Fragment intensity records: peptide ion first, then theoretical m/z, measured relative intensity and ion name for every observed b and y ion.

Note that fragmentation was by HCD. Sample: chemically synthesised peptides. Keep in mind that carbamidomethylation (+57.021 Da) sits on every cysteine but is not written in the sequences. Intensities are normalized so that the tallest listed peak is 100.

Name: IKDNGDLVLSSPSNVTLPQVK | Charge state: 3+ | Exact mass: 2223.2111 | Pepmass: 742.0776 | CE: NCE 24
Mass|Intensity|assignment
147.113|8.1|y1
242.186|2.5|b2
246.181|2.7|y2
357.213|6.3|b3
378.698|2.0|b7++
428.232|9.4|b8++
471.293|74.5|y4
484.774|5.6|b9++
528.278|7.1|b5
528.290|7.1|b10++
541.814|100.0|y10++
571.806|2.9|b11++
584.377|14.5|y5
585.330|18.3|y11++
620.333|3.7|b12++
628.846|4.4|y12++
643.305|9.1|b6
663.849|2.6|b13++
685.424|92.7|y6
720.870|8.9|b14++
756.389|22.0|b7
770.404|18.2|b15++
784.493|18.1|y7
820.928|4.1|b16++
855.457|46.4|b8
877.470|3.4|b17++
898.536|14.5|y8
968.541|23.2|b9
985.568|13.0|y9
1055.573|14.2|b10
1082.620|55.8|y10
1142.605|31.1|b11
1169.652|7.5|y11
1239.658|3.0|b12
1256.684|13.2|y12
1369.769|3.0|y13
$$$$

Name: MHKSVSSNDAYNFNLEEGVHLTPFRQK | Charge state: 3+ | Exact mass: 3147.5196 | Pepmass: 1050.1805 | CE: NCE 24
Mass|Intensity|assignment
269.107|96.8|b2
397.202|41.5|b3
431.272|2.8|y3
484.234|16.4|b4
513.796|11.4|y8++
583.302|21.0|b5
591.841|9.6|y10++
656.362|12.2|y11++
670.334|10.9|b6
675.394|27.7|y5
741.328|2.7|b13++
757.366|4.8|b7
776.441|17.8|y6
777.425|8.8|y13++
798.349|4.4|b14++
834.447|5.2|y14++
854.891|3.9|b15++
889.525|14.9|y7
907.981|4.3|y15++
919.412|5.9|b16++
965.003|4.9|y16++
983.934|5.8|b17++
986.436|11.3|b9
1012.444|2.4|b18++
1026.584|14.3|y8
1046.534|8.8|y17++
1057.473|3.8|b10
1061.979|11.6|b19++
1082.053|21.2|y18++
1130.508|10.2|b20++
1139.566|7.3|y19++
1182.674|7.6|y10
1187.050|18.6|b21++
1196.588|7.0|y20++
1220.536|5.5|b11
1237.574|13.3|b22++
1240.104|20.0|y21++
1283.620|73.9|y22++
1333.154|22.9|y23++
1359.635|2.5|b24++
1376.670|100.0|y24++
1440.717|58.5|y25++
1553.844|2.3|y13
1708.775|2.4|b15
$$$$

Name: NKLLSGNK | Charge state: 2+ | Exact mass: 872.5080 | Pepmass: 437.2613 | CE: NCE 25
Mass|Intensity|assignment
147.113|12.2|y1
243.145|30.1|b2
261.156|6.7|y2
318.177|3.7|y3
356.229|31.2|b3
380.240|15.3|y7++
405.209|25.8|y4
469.313|9.1|b4
518.293|55.7|y5
613.367|4.3|b6
631.377|100.0|y6
727.410|2.7|b7
759.472|3.8|y7
$$$$